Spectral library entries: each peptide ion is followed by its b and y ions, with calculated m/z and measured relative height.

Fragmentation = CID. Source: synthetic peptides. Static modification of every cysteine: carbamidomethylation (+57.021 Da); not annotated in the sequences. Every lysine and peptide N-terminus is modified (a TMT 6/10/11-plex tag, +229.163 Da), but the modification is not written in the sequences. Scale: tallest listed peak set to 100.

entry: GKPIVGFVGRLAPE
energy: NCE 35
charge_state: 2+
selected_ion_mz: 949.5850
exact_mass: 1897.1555
mzs: [371.216,429.234,444.751,473.261,579.338,585.336,627.864,628.910,642.357,644.450,657.421,735.471,741.502,792.013,806.493,827.532,854.586,876.058,888.494,953.655,1010.676,1044.584,1157.745,1254.720,1256.813,1313.835,1469.936,1611.978,1654.057]
intensities: [1,2,1,2,11,3,1,13,7,29,6,48,8,31,18,100,23,40,11,4,6,13,11,63,8,3,2,3,2]
assignment: ["y7²⁺","y4","y8²⁺","y9²⁺","y11²⁺","y5","y12²⁺","b8²⁺","y6","b2","b9²⁺","b10²⁺","b3","b11²⁺","y13²⁺","b12²⁺","b4","b13²⁺","y8","b5","b6","y10","b7","y12","b8","b9","b10","y13","b12"]

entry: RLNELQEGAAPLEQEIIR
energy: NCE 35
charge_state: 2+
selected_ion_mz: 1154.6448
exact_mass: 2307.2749
mzs: [386.271,401.287,499.355,530.330,570.325,613.398,656.365,658.388,704.891,727.386,742.441,761.433,783.928,787.431,825.954,855.525,889.984,900.515,905.471,954.505,983.584,997.568,1011.047,1067.589,1068.605,1112.626,1139.642,1169.648,1196.663,1240.685,1311.722,1325.706,1453.765,1521.859,1566.849,1650.901,1695.891,1778.960,1809.934,1908.002,1923.018]
intensities: [6,11,4,5,1,12,4,42,2,2,27,1,1,5,10,7,11,5,4,53,14,40,20,34,37,93,12,7,100,17,45,12,8,10,51,65,7,6,10,24,17]
assignment: ["b1","y3","b2","y4","y10²⁺","b3","b10²⁺","y5","b11²⁺","y13²⁺","b4","b12²⁺","y14²⁺","y6","b13²⁺","b5","b14²⁺","y7","y16²⁺","b15²⁺","b6","y8","b16²⁺","b17²⁺","y9","b7","y10","b8","y11","b9","b10","y12","y13","b12","y14","b13","y15","b14","y16","b15","y17"]

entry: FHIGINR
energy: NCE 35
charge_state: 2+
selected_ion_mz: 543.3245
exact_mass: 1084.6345
mzs: [175.119,230.137,289.162,342.705,355.209,377.239,399.247,402.246,456.269,459.267,514.298,572.352,627.382,684.403,709.410,797.487,911.530]
intensities: [25,61,5,34,21,54,13,4,50,47,94,39,46,38,100,27,74]
assignment: ["y1","y4²⁺","y2","b4²⁺","y6²⁺","b1","b5²⁺","y3","b6²⁺","y4","b2","y5","b3","b4","y6","b5","b6"]